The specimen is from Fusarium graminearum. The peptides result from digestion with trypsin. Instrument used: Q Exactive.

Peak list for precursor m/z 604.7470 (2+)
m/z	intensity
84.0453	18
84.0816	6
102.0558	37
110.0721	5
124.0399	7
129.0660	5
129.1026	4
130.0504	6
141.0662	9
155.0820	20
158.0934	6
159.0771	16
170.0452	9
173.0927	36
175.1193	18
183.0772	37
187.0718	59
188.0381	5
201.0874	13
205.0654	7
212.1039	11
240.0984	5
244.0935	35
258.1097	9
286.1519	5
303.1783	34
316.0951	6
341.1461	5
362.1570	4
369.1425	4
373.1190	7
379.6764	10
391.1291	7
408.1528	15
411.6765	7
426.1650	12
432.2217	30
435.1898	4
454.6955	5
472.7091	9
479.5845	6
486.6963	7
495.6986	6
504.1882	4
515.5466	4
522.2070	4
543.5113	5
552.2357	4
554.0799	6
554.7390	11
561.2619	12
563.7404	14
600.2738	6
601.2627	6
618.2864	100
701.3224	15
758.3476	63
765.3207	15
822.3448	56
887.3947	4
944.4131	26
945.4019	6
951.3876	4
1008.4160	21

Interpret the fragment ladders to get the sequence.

The precursor appears at m/z 604.7470 with charge 2+; its neutral mass is 1207.479 Da.

The y ions, taken from the C-terminus, build up from water plus a proton (19.018):
y1 175.1193: +156.1015 = R
y2 303.1783: +128.0590 = Q
y3 432.2217: +129.0434 = E
y4 561.2619: +129.0402 = E
y5 618.2864: +57.0245 = G
y6 765.3207: +147.0343 = M(+15.99)
y7 822.3448: +57.0241 = G
y8 951.3876: +129.0428 = E
y9 1008.4160: +57.0284 = G
Taking the last y ion from MH+ leaves 200.07 = tentatively A + E, order unknown

With a proton (1.007) as the starting point, the b ladder from the N-terminus reads:
b2 201.0874: +200.0801 = tentatively A + E, order unknown
b3 258.1097: +57.0223 = G

What the steps support is [200.0801]GEGM[Oxidation]GEEQR; they leave the rest open.

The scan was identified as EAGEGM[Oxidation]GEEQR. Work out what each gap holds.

200.0801 Da is EA, whose residues add up to 200.080.
Whole peptide: calculated 1207.478 Da, measured 1207.479.

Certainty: 99%
Peak identities:
  175.1193 y1
  303.1783 y2
  432.2217 y3
  561.2619 y4
  618.2864 y5
  765.3207 y6
  822.3448 y7
  411.6765 y7(2+)
  951.3876 y8
  1008.4160 y9
  201.0874 b2
  258.1097 b3
  158.0934 y1-17
  286.1519 y2-17
  600.2738 y5-18
  601.2627 y5-17
  701.3224 y6-64
  758.3476 y7-64
  379.6764 y7-64(2+)
  887.3947 y8-64
  944.4131 y9-64
  495.6986 y9-18(2+)
  183.0772 b2-18
  240.0984 b3-18
  369.1425 b4-18
  426.1650 b5-18
  102.0558 a1
  173.0927 a2
  129.0660 internal AG
  159.0771 internal GE-28
  187.0718 internal GE
  205.0654 internal GM[Oxidation]
  244.0935 internal GEG
  391.1291 internal GEGM[Oxidation]
  84.0453 immonium E-18